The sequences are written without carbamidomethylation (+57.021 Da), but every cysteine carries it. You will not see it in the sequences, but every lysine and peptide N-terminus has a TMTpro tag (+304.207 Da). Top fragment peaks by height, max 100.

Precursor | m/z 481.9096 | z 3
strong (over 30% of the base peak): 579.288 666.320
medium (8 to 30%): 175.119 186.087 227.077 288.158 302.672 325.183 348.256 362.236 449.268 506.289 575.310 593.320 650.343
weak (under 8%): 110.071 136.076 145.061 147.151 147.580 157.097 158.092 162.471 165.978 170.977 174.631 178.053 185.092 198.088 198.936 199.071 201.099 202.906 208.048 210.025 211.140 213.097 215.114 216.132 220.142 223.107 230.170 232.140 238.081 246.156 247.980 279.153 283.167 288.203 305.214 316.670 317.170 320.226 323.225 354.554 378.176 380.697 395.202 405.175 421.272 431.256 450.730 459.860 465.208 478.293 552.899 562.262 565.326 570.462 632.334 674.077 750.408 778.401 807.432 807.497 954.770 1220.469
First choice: GSGSGQSPSYGR
Estimated confidence: very high, 99%
Molecular formula: C53[13C]7H95N17[15N]2O22; Share of listed intensity explained: 64%; Neutral mass: 1442.707 Da; Order not fixed by the main ion series: P8-S9
Assigned peaks: 175.119 y1, 232.140 y2, 395.202 y3, 579.288 y5, 666.320 y6, 362.236 b1, 449.268 b2, 506.289 b3, 593.320 b4, 650.343 b5, 778.401 b6, 158.092 y1-NH3, 215.114 y2-NH3, 378.176 y3-NH3, 465.208 y4-NH3, 562.262 y5-NH3, 431.256 b2-H2O, 575.310 b4-H2O, 632.334 b5-H2O, 421.272 a2, 478.293 a3, 565.326 a4, 750.408 a6, 145.061 internal SG, 157.097 internal SP-CO, 185.092 internal SP, 186.087 internal GQ, 405.175 internal PSYG, 136.076 immonium Y, 305.214 tag ion

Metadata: The sample was sourced from Rattus norvegicus. Digestion of the proteins employed trypsin. The experiment used Orbitrap Exploris 480 as its mass spectrometer. The peak lists were processed by MaxQuant, which moves fragments of known charge to their 1+ m/z.